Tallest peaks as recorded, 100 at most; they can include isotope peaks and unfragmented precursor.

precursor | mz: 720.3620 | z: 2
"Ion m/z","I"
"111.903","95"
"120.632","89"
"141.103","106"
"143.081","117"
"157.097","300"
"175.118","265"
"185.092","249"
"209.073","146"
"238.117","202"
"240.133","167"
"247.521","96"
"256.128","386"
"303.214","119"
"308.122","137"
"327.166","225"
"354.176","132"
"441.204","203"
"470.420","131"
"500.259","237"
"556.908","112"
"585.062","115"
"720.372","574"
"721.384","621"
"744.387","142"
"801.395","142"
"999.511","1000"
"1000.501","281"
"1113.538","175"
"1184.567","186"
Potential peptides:
* SPAANPTGPASGEKR, probability 99%
Modifications: none
Elemental formula: C59H98N20O22
Calculated monoisotopic mass: 1438.7165 Da
Explained intensity: 58%
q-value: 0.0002
Protein match: Sulfatase-modifying factor enzyme-like domain-containing protein (NITMOv2_3784, A0A0K2GGU1)
Residues: 226-240
Protein's organism: Nitrospira moscoviensis
Residues the ladder does not order: S1-P2, P6-G8, P9-E13
Annotated peaks: 143.081 int. AA, 157.097 a2, 175.118 y1, 185.092 b2, 238.117 b3-H2O, 240.133 int. PAA, 256.128 b3, 303.214 y2, 327.166 b4, 354.176 int. PAAN, 441.204 b5, 500.259 y10++, 744.387 y7, 999.511 y10, 1113.538 y11

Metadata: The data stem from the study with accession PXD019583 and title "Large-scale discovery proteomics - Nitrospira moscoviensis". organism=Nitrospira moscoviensis. Soluble proteins: bead/sonication lysis, TCA precipitation, urea, DTT/IAM, trypsin, high pH RP fractionation (8 fractions). Membranes: French press, ultracentrifugation, DDM solubilisation, LysC/trypsin/chymotrypsin digests, Oasis HLB. Nano-LC DDA on Q Exactive Plus, duplicate injections. Experimental condition: run type: fraction series; strain: M-1; genome: NZ_CP011801.1; material: cells; medium: NOB mineral salts medium with nitrite; setting: membrane bioreactor, steady state; extract: soluble protein fraction, high pH reversed-phase fractionated; fraction: high pH fraction 2. Digestion: trypsin.